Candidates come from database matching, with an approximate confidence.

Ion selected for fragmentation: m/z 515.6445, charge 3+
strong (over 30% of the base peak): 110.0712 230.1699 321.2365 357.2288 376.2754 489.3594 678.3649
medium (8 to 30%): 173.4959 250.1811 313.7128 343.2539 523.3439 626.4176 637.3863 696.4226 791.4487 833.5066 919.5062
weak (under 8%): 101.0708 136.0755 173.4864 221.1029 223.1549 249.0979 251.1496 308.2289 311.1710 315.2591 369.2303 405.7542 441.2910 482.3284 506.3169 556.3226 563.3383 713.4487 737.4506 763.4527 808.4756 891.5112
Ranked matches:
* [+229.1629]-LYGDLQHLK[+229.1629] (99%)
Modified residues: a TMT 6/10/11-plex tag on the N-terminus and a TMT 6/10/11-plex tag on K9 | Chemical formula: C66[13C]8H119N15[15N]2O18 | Mass error: -0.7 ppm | Matched intensity: 61% | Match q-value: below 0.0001 | Order taken from the database: none
Assigned peaks: 101.07 immonium Q; 110.07 immonium H; 136.08 immonium Y; 223.15 internal HL-CO; 230.17 intact tag; 251.15 internal HL; 313.71 y3++; 315.26 a1; 343.25 b1; 369.23 y4-NH3++; 376.28 y1; 489.36 y2; 506.32 b2; 563.34 b3; 626.42 y3; 678.36 b4; 737.45 y4-NH3; 763.45 a5; 791.45 b5; 891.51 a6; 919.51 b6

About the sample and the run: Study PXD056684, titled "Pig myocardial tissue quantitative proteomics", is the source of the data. Species of origin: Sus scrofa domesticus. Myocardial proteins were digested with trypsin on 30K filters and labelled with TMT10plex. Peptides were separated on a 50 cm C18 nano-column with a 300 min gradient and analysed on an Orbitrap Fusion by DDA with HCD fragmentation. The sample: strain: Large White; material: myocardial tissue. Digested with trypsin. Acquisition details: instrument Orbitrap Fusion, fragmentation HCD.